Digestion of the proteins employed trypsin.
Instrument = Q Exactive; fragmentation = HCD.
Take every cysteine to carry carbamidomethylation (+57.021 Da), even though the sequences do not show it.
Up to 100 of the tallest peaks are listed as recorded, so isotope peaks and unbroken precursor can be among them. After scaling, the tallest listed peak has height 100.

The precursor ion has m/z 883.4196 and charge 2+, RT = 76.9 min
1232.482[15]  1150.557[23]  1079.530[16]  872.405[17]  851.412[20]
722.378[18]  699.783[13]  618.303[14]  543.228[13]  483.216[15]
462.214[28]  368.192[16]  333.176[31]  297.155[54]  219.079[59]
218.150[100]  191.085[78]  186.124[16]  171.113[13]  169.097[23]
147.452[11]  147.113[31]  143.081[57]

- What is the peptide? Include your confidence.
  SMTPAQADLEFLEN(+0.98)AK 0.99

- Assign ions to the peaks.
  y1 147.11 | y2 218.15 | y3 333.18 | y4 462.21 | y6 722.38 | y7 851.41 | y9 1079.53 | y10 1150.56 | b2 219.08 | a2 191.09 | internal PA 169.10 | internal PAQ 297.16 | internal PAQA 368.19 | internal PAQAD 483.22

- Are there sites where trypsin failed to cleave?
  Count: 0.